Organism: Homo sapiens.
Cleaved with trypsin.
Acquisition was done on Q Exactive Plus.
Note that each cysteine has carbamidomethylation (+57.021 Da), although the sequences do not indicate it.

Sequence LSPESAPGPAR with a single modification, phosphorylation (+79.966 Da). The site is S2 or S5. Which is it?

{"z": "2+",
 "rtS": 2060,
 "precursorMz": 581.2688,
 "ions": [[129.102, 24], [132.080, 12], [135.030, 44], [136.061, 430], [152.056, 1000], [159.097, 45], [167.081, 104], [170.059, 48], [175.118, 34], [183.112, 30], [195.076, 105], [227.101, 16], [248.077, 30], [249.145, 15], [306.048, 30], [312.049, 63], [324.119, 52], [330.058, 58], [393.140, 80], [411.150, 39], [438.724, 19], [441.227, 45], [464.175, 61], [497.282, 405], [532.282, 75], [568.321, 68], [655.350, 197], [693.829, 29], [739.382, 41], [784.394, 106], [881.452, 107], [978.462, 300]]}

Fits S2, not S5: y7 at 655.350, y8 at 784.394 and y9 at 881.452. Position of the modification: S2. Written out: LS[+79.9663]PESAPGPAR.

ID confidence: 0.99
Ions assigned: 175.118 (y1), 497.282 (y5), 249.145 (y5(2+)), 568.321 (y6), 655.350 (y7), 784.394 (y8), 881.452 (y9), 441.227 (y9(2+)), 183.112 (b2-98), 532.282 (precursor-98(2+))